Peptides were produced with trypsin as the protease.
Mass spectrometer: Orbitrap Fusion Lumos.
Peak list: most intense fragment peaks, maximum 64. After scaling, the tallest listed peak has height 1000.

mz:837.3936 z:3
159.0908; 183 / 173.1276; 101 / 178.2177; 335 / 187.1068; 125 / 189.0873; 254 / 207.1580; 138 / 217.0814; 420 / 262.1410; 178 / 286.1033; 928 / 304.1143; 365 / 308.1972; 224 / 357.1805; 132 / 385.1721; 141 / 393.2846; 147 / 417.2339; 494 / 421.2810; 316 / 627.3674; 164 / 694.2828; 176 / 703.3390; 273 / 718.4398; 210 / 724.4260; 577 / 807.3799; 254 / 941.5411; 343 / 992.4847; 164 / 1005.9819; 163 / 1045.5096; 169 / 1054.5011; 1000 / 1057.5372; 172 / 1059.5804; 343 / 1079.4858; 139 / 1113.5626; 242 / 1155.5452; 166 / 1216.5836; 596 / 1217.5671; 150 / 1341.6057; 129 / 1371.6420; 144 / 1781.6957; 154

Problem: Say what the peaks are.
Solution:
262.1410: y(2)
694.2828: y(6)
807.3799: y(7)
992.4847: y(8)
1155.5452: y(9)
1341.6057: y(10)
1005.9819: y(16)++
1054.5011: y(17)++
217.0814: b(2)
304.1143: b(3)
1045.5096: y(17)-H2O++
286.1033: b(3)-H2O
385.1721: b(4)-H2O
189.0873: a(2)
187.1068: internal SV
159.0908: immonium W

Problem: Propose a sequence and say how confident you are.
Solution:
#1 SESVPPVTDWAWYK[+57.0215]ITDSEDK - 0.90

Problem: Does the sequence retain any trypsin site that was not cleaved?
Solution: Zero missed sites.